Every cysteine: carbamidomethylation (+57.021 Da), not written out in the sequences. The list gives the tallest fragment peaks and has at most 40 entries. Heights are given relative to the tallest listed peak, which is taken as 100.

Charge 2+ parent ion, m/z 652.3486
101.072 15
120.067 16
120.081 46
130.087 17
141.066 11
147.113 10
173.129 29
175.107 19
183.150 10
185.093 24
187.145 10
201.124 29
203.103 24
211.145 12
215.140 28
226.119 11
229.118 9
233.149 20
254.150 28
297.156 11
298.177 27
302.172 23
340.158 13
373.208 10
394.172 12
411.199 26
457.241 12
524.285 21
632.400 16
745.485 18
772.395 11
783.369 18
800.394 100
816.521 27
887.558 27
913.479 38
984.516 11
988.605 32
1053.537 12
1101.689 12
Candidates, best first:
  NPQALEFLASLT (prob. 99%)
Mods: none | Calculated mass: 1302.6820 Da | Bonds covered: 8 of 11 | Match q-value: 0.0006 | From protein: Helix-turn-helix domain-containing protein (GPY51_06175, A0A6L9JH22) | Precursor neutral mass: 1302.683 Da | Residues whose order the peaks leave open: N1-Q3, E6-F7
Assignments:
imm Q: 101.072
y1: 120.067
imm F: 120.081
int SL-CO: 173.129
int SL: 201.124
y2-H2O: 215.140
int PQ: 226.119
y2: 233.149
int PQA: 297.156
y3-H2O: 302.172
b3: 340.158
y4-H2O: 373.208
b4-NH3: 394.172
b4: 411.199
b5: 524.285
a7: 772.395
b7-NH3: 783.369
b7: 800.394
b8: 913.479
b9: 984.516
b10-H2O: 1053.537
Looks chimeric with: TTLTAAITTVLAK [z=2] - y1 147.113, b2 203.103, y6 632.400, y7 745.485, y8 816.521, y9 887.558, y10 988.605, y11 1101.689

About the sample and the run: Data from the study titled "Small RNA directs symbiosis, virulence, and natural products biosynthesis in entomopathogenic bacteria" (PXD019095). Biological source: Photorhabdus laumondii. The proteins had been digested by trypsin. MS instrument: Q Exactive.